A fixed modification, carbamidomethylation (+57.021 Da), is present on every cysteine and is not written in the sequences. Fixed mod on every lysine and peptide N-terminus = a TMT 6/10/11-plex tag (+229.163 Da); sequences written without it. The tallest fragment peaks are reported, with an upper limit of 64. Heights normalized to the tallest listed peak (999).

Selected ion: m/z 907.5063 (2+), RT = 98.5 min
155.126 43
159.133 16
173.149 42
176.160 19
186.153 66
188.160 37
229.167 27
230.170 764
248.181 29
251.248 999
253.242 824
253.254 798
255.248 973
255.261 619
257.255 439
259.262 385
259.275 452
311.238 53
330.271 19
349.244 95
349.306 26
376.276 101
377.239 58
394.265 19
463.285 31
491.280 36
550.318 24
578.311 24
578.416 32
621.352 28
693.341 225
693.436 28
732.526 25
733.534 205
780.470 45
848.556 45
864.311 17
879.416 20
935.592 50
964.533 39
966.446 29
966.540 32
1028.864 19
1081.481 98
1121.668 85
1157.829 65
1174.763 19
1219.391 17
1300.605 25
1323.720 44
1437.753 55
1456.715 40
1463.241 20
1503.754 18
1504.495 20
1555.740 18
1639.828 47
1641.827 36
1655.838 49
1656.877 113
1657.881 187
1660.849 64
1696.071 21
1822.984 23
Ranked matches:
1. FNSDWSDKK [probable]
PTMs: only the fixed ones | Molecular formula: C74[13C]12H131N16[15N]3O23 | Calculated monoisotopic mass: 1812.9979 Da | Error: +0.1 ppm | Intensity explained: 22% | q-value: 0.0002 | Residues the ladder does not order: none
Annotated peaks: 376.276 y1 | 733.534 y2 | 848.556 y3 | 935.592 y4 | 1121.668 y5 | 1323.720 y7 | 1437.753 y8 | 377.239 b1 | 491.280 b2 | 578.311 b3 | 693.341 b4 | 879.416 b5 | 966.446 b6 | 1081.481 b7 | 349.244 a1 | 463.285 a2 | 550.318 a3 | 230.170 tag ion

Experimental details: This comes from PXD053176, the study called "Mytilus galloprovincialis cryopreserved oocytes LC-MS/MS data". The biological material was derived from Mytilus galloprovincialis. The sample: material: oocytes; multiplexed conditions: seawater control, DMSO 1.5 M, ethylene glycol 1.5 M, each cryoprotectant with flash freezing or monitored slow freezing; fraction: 6. Cleavage enzyme: trypsin. Data were collected on LTQ Orbitrap Elite.